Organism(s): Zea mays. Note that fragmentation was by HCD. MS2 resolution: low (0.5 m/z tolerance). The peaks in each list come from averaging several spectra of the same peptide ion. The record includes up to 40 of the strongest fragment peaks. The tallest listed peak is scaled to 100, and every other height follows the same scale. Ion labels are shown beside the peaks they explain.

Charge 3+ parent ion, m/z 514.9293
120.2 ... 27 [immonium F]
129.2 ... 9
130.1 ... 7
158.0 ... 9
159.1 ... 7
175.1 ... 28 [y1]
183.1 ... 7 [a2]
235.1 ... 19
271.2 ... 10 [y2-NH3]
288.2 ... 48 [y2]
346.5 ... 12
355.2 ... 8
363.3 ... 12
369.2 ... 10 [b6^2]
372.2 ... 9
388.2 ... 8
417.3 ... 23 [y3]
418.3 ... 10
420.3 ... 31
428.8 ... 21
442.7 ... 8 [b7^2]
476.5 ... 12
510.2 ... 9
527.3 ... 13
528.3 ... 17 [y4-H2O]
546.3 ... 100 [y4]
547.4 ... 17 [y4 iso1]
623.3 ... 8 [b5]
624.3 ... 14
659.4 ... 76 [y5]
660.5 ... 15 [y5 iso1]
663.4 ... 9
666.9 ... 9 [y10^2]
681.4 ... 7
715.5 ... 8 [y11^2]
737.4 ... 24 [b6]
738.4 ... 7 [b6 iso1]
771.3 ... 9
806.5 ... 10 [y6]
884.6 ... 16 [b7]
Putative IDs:
1. LPHQM[Oxidation]NFLEELR, very high
Modified residues: oxidation on M5
Chemical formula: C68H107N19O20S
Calculated monoisotopic mass: 1541.7660 Da
Share of listed intensity explained: 66%
Bond coverage: 9 of 11